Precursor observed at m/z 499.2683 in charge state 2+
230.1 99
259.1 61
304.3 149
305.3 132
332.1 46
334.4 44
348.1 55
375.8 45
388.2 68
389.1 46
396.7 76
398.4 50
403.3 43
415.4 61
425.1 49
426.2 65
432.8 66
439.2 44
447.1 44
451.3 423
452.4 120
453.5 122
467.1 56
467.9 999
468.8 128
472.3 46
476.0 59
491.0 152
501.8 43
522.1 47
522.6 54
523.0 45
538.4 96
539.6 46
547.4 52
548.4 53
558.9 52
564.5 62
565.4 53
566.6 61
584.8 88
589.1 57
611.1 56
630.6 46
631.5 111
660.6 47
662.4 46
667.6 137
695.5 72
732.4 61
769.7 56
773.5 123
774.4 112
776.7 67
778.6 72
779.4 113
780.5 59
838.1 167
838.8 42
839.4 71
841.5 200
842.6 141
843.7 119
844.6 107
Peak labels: 304.3 is a3; 332.1 is b3; 451.3 is y1; 452.4 is y1 13C; 522.6 is y2
Candidate: [Acetyl]-MASSGAK[TMTpro] 0.85
Elemental formula: C35[13C]7H73N9[15N]2O14S
Monoisotopic mass: 996.5235 Da
Error: -1.4 ppm
Share of listed intensity explained: 13%
Bond coverage: 3 of 6
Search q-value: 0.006
Protein match: Microtubule organization protein AKNA (Akna, Q80VW7)
Neutral mass: 996.522 Da

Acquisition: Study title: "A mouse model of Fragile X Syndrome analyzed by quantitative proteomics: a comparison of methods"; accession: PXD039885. Sample from Mus musculus. Conditions of this sample: material: cerebellum; tmt mix: wild type and Fmr1 knockout. Digestion enzyme: trypsin. The peptide ions were fragmented by HCD; the mass spectrometer was Orbitrap Eclipse. Fragment masses are of low resolution, good to about 0.5 m/z.